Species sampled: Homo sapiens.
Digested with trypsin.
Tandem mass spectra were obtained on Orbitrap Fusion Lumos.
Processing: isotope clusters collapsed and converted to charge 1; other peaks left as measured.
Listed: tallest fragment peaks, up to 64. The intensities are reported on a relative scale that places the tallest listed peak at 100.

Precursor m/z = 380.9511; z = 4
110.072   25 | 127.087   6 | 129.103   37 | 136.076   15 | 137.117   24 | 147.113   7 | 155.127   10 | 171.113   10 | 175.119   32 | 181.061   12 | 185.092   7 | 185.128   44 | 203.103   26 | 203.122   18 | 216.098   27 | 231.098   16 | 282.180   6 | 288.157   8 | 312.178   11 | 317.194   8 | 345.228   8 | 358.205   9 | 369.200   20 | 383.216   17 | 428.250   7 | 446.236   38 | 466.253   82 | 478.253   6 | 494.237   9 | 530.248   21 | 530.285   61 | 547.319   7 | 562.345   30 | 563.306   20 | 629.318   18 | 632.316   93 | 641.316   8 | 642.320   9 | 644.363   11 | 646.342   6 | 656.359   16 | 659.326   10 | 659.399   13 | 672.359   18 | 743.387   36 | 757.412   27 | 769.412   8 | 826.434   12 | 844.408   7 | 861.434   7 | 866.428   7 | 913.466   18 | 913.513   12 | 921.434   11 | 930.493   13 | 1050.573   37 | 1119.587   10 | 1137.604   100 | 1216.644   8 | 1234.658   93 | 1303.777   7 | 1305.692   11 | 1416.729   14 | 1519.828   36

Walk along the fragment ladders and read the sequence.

The neutral mass is 1519.775 Da for the 4+ precursor at m/z 380.9511.

The y-ion series, read from the C-terminus, with a start of 19.018 (water plus a proton):
y1 175.119: +156.101 = R
y2 312.178: +137.059 = H
y3 369.200: +57.022 = G
y4 466.253: +97.053 = P
y5 563.306: +97.053 = P
y7 757.412: +194.106 = a mass that would fit P + P
y8 913.513: +156.101 = R
y9 1050.573: +137.060 = H
y10 1137.604: +87.031 = S
y11 1234.658: +97.054 = P
y12 1305.692: +71.034 = A
Last y ion to MH+: 215.09 = possibly N + T, or Q + S

b series from the N-terminal end, starting value H+ (1.007):
b2 216.098: +215.091 = possibly N + T, or Q + S
b(n) 861.434: +645.336 = a stretch that the mass alone does not identify

Joining the ladders at b 861.434 and y 757.412: 97.06 = P
Joining the ladders at b 861.434 and y 563.306: 97.05 = P

These singly charged ions give only part of the sequence: {215.091}APSHRPPPPGHR.

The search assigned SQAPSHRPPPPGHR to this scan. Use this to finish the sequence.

The gap of 215.091 is SQ, calculated 215.091.
The peptide's calculated mass is 1519.776 Da.

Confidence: 0.99
Fragment annotation: 175.12 (y1+); 312.18 (y2+); 369.20 (y3+); 466.25 (y4+); 563.31 (y5+); 757.41 (y7+); 913.51 (y8+); 1050.57 (y9+); 1137.60 (y10+); 1234.66 (y11+); 1305.69 (y12+); 216.10 (b2+); 861.43 (b8+); 1119.59 (y10-H2O+); 1216.64 (y11-H2O+); 1416.73 (y13-NH3+); 844.41 (b8-NH3+); 478.25 (PSHR internal); 672.36 (PSHRPP internal); 110.07 (immonium H)